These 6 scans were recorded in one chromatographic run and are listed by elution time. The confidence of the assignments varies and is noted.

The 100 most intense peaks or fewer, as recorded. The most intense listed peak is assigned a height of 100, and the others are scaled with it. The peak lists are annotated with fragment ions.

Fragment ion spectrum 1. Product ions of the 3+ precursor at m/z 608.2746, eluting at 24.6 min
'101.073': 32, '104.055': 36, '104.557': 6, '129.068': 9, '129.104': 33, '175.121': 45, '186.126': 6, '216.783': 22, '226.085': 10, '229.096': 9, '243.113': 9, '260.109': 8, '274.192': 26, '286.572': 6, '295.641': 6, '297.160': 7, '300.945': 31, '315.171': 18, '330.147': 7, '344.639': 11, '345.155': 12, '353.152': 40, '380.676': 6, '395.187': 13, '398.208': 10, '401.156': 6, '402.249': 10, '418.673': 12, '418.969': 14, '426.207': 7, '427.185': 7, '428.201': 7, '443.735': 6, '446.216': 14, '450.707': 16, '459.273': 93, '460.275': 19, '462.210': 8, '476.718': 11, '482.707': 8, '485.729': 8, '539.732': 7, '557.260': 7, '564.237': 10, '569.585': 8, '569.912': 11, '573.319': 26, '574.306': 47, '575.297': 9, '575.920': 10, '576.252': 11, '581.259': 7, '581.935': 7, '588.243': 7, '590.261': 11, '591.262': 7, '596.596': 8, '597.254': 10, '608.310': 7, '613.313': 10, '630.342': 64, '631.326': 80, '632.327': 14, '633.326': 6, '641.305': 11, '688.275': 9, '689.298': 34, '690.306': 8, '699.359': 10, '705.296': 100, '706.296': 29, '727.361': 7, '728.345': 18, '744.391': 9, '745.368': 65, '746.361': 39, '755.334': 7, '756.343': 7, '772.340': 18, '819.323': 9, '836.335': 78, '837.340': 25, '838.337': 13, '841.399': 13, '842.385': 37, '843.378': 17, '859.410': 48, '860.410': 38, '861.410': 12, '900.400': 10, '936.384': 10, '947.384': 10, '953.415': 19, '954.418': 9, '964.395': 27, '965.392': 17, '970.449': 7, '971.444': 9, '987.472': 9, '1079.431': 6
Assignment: unidentified

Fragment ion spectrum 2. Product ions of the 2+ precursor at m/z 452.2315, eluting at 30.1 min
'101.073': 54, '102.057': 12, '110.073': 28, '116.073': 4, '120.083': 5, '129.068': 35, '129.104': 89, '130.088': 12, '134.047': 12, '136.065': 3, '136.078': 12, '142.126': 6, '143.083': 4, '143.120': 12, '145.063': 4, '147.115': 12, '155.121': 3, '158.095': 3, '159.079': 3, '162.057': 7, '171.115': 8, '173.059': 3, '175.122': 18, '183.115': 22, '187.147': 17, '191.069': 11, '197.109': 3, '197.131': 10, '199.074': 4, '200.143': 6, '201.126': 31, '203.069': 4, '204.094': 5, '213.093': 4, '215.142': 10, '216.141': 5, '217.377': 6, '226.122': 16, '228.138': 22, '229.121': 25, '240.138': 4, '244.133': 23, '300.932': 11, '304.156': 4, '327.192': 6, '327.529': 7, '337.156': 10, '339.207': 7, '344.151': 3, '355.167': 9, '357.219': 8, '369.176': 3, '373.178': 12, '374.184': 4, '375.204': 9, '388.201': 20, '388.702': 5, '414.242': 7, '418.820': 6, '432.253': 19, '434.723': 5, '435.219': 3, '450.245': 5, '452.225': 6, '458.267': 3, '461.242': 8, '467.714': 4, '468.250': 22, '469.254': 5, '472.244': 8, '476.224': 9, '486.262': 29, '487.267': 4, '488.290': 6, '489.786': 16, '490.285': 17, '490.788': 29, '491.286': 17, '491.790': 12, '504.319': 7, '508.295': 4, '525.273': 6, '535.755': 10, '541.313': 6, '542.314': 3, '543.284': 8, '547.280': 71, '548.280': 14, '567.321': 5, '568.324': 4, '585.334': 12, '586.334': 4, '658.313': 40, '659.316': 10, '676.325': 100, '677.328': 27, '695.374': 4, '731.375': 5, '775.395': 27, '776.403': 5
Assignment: not identified

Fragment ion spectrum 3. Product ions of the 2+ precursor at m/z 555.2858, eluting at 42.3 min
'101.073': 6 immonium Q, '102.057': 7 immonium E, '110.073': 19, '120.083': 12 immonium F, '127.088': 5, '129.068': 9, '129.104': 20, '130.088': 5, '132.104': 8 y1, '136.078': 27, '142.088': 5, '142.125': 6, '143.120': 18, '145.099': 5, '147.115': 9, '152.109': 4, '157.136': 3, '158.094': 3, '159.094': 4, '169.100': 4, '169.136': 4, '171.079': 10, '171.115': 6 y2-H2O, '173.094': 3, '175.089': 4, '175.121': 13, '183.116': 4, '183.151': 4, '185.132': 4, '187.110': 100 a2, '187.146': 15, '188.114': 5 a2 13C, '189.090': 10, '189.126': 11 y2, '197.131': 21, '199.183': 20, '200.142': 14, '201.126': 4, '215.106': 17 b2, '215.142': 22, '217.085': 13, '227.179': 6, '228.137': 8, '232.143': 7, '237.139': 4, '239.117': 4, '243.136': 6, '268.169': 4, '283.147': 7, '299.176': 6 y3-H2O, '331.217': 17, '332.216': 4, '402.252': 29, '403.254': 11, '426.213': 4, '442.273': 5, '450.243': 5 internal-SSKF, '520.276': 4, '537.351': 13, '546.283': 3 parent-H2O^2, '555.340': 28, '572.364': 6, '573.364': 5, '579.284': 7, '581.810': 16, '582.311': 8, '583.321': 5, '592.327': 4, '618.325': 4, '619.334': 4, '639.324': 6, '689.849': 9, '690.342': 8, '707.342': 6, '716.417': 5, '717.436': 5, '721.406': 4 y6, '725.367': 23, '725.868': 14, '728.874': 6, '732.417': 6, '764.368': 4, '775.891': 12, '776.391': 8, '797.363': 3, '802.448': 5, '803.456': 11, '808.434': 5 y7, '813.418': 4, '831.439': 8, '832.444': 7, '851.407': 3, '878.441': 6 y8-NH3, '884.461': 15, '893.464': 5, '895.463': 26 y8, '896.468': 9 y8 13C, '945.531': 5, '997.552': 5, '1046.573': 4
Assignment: DVSSKFEQGI
P(correct): 0.50
Other candidates: none of these - 0.50
Probable second peptide in the scan: TDYVHTLNGSGLAVGR (3+), giving 175.121 y1 | 217.085 b2 | 232.143 y2 | 331.217 y3 | 402.252 y4 | 572.364 y6 | 716.417 y8

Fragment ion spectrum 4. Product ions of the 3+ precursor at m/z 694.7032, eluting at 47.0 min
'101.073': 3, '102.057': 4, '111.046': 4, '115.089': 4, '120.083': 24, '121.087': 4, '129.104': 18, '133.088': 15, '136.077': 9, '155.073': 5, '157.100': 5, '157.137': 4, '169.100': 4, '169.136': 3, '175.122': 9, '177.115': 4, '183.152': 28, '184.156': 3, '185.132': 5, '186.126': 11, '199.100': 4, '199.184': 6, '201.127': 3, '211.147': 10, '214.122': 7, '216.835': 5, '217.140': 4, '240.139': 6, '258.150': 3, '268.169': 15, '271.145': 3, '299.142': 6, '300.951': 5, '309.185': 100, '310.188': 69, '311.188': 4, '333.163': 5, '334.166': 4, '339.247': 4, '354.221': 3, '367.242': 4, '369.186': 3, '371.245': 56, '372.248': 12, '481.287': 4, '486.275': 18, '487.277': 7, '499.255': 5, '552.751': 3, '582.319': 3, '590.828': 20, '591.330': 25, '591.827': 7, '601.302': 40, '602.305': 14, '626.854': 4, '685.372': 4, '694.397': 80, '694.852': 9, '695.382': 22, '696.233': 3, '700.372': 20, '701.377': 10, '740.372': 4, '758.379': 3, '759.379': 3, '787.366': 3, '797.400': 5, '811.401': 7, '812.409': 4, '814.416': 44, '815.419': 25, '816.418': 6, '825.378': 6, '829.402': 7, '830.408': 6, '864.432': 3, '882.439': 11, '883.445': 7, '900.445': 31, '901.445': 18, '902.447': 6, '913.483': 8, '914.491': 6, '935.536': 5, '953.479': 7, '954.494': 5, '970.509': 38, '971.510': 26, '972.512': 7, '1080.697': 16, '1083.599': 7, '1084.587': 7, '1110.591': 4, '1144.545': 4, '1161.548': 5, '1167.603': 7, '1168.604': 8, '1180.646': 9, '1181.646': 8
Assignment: none found

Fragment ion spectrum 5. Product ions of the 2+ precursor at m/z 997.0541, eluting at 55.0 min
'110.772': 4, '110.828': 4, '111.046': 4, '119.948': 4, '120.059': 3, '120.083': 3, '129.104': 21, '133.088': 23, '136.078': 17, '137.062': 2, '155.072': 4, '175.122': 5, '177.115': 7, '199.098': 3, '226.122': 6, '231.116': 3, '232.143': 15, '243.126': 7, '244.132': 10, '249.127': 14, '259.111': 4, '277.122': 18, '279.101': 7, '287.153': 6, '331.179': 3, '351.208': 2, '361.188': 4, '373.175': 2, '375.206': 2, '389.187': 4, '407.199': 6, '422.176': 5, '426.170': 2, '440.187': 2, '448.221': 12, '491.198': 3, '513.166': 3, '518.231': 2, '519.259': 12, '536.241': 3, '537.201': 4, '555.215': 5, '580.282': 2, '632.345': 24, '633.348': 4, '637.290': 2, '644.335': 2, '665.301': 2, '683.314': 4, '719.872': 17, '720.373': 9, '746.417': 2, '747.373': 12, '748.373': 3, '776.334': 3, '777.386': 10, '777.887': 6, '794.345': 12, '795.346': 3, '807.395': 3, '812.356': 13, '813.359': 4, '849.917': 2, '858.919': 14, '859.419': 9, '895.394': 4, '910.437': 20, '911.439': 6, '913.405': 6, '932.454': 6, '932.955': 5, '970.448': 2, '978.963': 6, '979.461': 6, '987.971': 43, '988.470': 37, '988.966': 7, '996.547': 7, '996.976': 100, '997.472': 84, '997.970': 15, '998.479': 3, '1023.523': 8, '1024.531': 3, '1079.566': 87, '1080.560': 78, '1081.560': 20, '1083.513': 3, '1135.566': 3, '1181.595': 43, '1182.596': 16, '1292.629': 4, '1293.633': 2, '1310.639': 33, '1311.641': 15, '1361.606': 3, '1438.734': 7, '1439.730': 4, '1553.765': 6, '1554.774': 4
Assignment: no reliable match

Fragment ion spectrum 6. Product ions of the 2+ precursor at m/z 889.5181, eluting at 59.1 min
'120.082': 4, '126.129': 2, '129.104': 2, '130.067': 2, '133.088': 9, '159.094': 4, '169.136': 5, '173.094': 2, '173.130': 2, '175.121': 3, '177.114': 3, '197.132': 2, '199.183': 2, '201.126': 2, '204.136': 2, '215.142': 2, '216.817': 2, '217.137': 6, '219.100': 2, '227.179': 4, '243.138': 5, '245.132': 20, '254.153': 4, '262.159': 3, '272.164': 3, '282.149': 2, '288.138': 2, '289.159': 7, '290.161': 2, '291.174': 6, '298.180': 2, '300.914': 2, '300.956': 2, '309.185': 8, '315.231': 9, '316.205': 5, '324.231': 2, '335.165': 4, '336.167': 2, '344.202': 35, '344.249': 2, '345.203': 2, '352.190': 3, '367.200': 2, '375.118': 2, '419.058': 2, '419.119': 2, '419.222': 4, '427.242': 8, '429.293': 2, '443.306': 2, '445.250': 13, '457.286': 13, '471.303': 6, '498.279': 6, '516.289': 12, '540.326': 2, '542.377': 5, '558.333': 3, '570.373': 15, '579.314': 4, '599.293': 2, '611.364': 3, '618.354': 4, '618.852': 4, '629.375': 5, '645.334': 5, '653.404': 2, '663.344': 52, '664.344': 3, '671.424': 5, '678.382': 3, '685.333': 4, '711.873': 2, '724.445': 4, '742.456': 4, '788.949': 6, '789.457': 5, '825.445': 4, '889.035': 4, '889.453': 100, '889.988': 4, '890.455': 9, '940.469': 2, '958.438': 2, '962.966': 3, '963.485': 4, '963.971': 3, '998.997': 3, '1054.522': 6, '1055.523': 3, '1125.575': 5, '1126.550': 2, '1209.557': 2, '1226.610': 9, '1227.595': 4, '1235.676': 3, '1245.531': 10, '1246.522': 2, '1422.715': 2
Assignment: no peptide assigned

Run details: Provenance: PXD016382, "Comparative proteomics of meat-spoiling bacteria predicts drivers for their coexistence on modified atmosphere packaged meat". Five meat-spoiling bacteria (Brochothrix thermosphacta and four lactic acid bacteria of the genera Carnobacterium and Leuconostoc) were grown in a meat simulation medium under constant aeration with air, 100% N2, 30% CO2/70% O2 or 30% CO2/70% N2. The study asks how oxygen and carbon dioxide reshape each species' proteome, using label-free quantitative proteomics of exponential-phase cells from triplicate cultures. Conditions of this sample: material: bacterial cells; medium: meat simulation medium; time: exponential growth phase. The digest was prepared with trypsin. Data were collected with HCD fragmentation on Q Exactive HF-X.